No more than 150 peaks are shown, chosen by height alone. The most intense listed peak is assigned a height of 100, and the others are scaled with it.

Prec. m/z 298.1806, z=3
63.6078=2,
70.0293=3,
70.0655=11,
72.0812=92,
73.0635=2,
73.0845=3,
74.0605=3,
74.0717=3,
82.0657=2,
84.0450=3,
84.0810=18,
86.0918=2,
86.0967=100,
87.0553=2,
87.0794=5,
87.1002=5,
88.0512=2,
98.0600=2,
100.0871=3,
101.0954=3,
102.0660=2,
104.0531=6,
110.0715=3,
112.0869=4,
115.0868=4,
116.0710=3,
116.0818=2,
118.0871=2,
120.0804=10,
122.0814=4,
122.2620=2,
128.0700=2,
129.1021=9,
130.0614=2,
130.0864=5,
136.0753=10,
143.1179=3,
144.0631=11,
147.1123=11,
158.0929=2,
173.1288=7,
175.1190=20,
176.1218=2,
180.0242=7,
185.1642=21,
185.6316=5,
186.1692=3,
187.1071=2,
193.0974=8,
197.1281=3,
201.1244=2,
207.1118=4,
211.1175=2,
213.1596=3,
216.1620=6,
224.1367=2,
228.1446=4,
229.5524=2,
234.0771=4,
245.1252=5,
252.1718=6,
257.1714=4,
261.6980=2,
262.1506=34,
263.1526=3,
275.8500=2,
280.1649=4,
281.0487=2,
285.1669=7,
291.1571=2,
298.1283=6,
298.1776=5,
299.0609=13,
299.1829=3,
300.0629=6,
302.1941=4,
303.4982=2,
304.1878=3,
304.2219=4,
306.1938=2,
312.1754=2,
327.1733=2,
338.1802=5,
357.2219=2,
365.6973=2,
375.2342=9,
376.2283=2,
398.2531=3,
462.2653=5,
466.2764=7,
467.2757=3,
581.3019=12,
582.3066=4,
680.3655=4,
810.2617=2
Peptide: VIVDKYR - confident
Calculated mass: 891.5178 Da
Mass error: +2.4 ppm
Matched intensity: 50%
Organism: Callithrix jacchus
Stretches of unproven order: V1-I2
Matched peaks:
  72.0812 immonium V
  73.0845 immonium V isotope
  84.0810 immonium K-NH3
  86.0967 immonium L/I
  87.1002 immonium L/I isotope
  112.0869 immonium R-NH3
  136.0753 immonium Y
  158.0929 y1-NH3
  175.1190 y1
  176.1218 y1 isotope
  185.1642 a2
  186.1692 a2 isotope
  213.1596 b2
  291.1571 y4++
  298.1776 p+++
  338.1802 y2
  466.2764 y3
  467.2757 y3 isotope
  581.3019 y4
  582.3066 y4 isotope
  680.3655 y5

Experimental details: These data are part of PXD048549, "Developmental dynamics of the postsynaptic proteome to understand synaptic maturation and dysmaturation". The study's record names Callithrix jacchus and Mus musculus. The protease used was trypsin. Tandem mass spectra were obtained on Q Exactive HF-X by means of HCD fragmentation.